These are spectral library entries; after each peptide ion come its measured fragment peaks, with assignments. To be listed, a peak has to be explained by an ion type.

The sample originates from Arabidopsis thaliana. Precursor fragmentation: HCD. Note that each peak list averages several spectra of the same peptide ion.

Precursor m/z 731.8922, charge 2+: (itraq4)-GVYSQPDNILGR
pic 101.0706 / 22 = imm. Q
pic 136.0759 / 61 = imm. Y
pic 145.1088 / 154 = whole tag
pic 158.0920 / 74 = y1-NH3
pic 174.1356 / 366 = a1
pic 175.1187 / 179 = y1
pic 200.1393 / 65 = int NI-CO
pic 202.1307 / 999 = b1
pic 213.0869 / 64 = int PD
pic 215.1137 / 41 = y2-NH3
pic 228.1341 / 58 = int NI
pic 230.0777 / 25 = int DN
pic 232.1404 / 78 = y2
pic 273.2040 / 522 = a2
pic 301.1993 / 548 = b2
pic 327.1296 / 201 = int PDN
pic 328.1289 / 22 = int PDN isotope
pic 328.1978 / 64 = y3-NH3
pic 341.2197 / 24 = int NIL
pic 345.2240 / 66 = y3
pic 436.2670 / 233 = a3
pic 440.2138 / 96 = int PDNI
pic 458.3087 / 35 = y4
pic 464.2614 / 182 = b3
pic 533.2829 / 148 = b4-H2O
pic 553.2989 / 23 = int PDNIL
pic 555.3252 / 67 = y5-NH3
pic 572.3514 / 396 = y5
pic 661.3424 / 60 = b5-H2O
pic 679.3532 / 85 = b5
pic 680.3484 / 23 = b5 isotope
pic 687.3792 / 33 = y6
pic 767.4009 / 28 = y7-NH3
pic 784.4300 / 201 = y7
pic 891.4357 / 21 = b7
pic 895.4616 / 36 = y8-NH3
pic 912.4840 / 19 = y8
pic 999.5226 / 93 = y9
pic 1162.5846 / 63 = y10
Match confidence: confident

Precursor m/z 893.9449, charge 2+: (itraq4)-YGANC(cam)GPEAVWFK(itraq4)
pic 145.1065 / 372 = whole tag
pic 159.0909 / 404 = imm. W
pic 227.1015 / 290 = int PE
pic 280.1774 / 101 = a1
pic 284.1232 / 76 = int GPE
pic 291.2144 / 982 = y1
pic 298.1382 / 231 = int PEA
pic 308.1720 / 212 = b1
pic 365.1933 / 117 = b2
pic 408.2350 / 321 = a3
pic 436.2309 / 374 = b3
pic 438.2818 / 999 = y2
pic 550.2722 / 407 = b4
pic 624.3608 / 480 = y3
pic 682.3079 / 107 = a5
pic 710.3019 / 115 = b5
pic 723.4244 / 103 = y4
pic 767.3238 / 231 = b6
pic 993.4158 / 150 = b8
pic 1064.4569 / 104 = b9
Match confidence: confident

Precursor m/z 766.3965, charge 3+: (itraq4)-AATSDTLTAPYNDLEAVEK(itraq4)
pic 136.0753 / 196 = imm. Y
pic 145.1085 / 346 = whole tag
pic 188.1507 / 76 = a1
pic 197.1278 / 89 = int TL-H2O
pic 215.1366 / 39 = int TL
pic 216.1462 / 127 = b1
pic 230.0755 / 58 = int ND
pic 233.1278 / 512 = int PY-CO
pic 261.1229 / 206 = int PY
pic 287.1829 / 125 = b2
pic 291.2143 / 999 = y1
pic 343.1591 / 65 = int NDL
pic 370.2198 / 182 = b3-H2O
pic 375.1659 / 152 = int PYN
pic 388.2293 / 157 = b3
pic 402.2448 / 291 = y2-H2O
pic 420.2568 / 489 = y2
pic 457.2520 / 72 = b4-H2O
pic 475.2613 / 93 = b4
pic 490.1915 / 327 = int PYND
pic 519.3248 / 229 = y3
pic 572.2759 / 101 = b5-H2O
pic 590.2904 / 899 = b5
pic 673.3257 / 443 = b6-H2O
pic 674.3199 / 71 = b6-H2O isotope
pic 691.3351 / 513 = b6
pic 701.3982 / 74 = y5-H2O
pic 719.4037 / 157 = y5
pic 804.4218 / 84 = b7
pic 832.4800 / 96 = y6
pic 887.4532 / 213 = b8-H2O
Match confidence: confident

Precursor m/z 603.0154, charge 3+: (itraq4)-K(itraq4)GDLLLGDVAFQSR
pic 145.1064 / 51 = whole tag
pic 158.0899 / 23 = y1-NH3
pic 175.1160 / 51 = y1
pic 209.1535 / 15 = b1 2+
pic 237.6635 / 12 = b2 2+
pic 262.1468 / 15 = y2
pic 276.1311 / 17 = int FQ
pic 286.1353 / 28 = int GDL
pic 295.1765 / 999 = b3 2+
pic 351.7175 / 170 = b4 2+
pic 373.1737 / 11 = y3-NH3
pic 390.2015 / 18 = y3
pic 408.2595 / 59 = b5 2+
pic 537.2705 / 47 = y4
pic 550.8210 / 19 = b8 2+
pic 589.3463 / 160 = b3
pic 608.3058 / 82 = y5
pic 674.4293 / 15 = a4
pic 702.4277 / 93 = b4
pic 707.3728 / 68 = y6
pic 815.5065 / 28 = b5
pic 879.4168 / 46 = y8
pic 992.4996 / 13 = y9
Match confidence: confident